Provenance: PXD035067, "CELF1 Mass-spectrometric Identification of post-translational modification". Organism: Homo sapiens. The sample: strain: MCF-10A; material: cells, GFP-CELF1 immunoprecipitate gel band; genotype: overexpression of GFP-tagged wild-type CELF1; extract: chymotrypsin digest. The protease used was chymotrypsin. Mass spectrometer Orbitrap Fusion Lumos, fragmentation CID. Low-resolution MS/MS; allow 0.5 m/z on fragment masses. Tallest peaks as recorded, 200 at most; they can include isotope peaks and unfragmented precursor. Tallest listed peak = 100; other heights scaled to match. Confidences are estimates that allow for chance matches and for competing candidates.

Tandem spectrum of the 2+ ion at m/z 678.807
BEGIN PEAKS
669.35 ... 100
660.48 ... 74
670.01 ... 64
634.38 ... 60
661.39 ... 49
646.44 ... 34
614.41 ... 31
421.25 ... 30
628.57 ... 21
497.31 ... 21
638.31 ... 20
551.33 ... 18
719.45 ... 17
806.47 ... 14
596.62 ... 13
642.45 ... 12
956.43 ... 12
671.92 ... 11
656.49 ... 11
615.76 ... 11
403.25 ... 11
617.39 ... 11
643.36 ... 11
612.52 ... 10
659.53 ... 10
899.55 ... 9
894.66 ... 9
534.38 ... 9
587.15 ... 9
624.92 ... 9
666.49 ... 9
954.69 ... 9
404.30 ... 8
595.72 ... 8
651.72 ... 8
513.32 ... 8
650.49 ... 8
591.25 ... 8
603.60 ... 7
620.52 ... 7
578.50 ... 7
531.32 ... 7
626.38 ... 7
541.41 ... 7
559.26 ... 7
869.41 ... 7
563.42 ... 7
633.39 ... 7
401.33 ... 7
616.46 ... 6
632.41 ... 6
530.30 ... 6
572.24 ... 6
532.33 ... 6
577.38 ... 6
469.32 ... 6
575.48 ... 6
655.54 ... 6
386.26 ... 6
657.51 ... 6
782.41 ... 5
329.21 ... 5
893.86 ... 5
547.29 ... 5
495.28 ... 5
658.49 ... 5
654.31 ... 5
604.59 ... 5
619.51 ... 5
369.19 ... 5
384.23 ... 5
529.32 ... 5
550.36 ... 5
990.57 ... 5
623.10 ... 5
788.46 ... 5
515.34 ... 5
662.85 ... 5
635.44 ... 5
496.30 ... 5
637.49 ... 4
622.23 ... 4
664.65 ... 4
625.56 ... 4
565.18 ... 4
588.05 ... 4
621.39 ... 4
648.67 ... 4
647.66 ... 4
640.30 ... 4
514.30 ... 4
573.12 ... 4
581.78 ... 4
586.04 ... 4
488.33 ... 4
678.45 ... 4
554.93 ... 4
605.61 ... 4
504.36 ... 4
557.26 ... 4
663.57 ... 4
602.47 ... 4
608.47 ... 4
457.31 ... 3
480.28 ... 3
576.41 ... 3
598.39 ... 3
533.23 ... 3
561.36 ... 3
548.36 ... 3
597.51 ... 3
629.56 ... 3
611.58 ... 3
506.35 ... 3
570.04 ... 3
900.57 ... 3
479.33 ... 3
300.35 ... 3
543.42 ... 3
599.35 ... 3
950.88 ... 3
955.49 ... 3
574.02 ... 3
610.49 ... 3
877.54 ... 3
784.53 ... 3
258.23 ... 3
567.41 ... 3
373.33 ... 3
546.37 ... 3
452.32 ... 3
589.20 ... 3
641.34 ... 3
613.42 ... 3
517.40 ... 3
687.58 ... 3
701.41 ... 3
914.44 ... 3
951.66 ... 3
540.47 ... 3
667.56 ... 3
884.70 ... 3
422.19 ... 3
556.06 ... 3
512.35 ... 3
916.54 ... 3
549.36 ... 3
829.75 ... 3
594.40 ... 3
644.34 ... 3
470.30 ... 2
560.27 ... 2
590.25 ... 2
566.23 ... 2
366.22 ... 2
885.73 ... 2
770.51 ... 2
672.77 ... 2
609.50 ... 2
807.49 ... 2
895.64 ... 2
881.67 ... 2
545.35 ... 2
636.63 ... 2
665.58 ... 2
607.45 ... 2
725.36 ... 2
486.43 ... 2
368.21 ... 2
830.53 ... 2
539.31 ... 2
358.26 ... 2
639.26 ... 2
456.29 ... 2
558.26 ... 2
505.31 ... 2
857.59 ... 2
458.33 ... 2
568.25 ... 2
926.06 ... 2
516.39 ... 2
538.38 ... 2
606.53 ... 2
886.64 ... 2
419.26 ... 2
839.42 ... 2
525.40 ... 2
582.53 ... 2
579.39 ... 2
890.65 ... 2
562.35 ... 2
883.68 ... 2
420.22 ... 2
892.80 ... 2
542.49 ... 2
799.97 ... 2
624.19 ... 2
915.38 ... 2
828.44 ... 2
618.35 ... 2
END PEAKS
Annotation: 551.33 is y(6)+; 638.31 is y(7)+ +S; 725.36 is y(8)+ +S; 782.41 is y(9)+ +G; 869.41 is y(10)+ +S; 956.43 is y(11)+ +S; 300.35 is b(3)+ +SVL; 401.33 is b(4)+ +T; 488.33 is b(5)+ +S; 632.41 is b(7)+ +SG; 719.45 is b(8)+ +S; 806.47 is b(9)+ +S; 990.57 is b(11)+ +PS; 614.41 is b(7)-H2O+; 701.41 is b(8)-H2O+; 788.46 is b(9)-H2O+; 373.33 is a(4)+; 669.35 is prec-H2O++; 639.26 is y(7)+ isotope; 807.49 is b(9)+ isotope
Sequences that fit: {"SVLTSSGSSPSSSSS": "very high, 99%"}
Formula: C52H89N15O27
Intensity explained: 20%
Bonds covered: 8 of 14
Protein match: CUGBP Elav-like family member 1 (CELF1, Q92879)
Protein positions: 292-306
Organism: Homo sapiens
Precursor neutral mass: 1355.599 Da
Termini: one end was not made by the enzyme
Order not fixed by the main ion series: S1-L3, P10-S11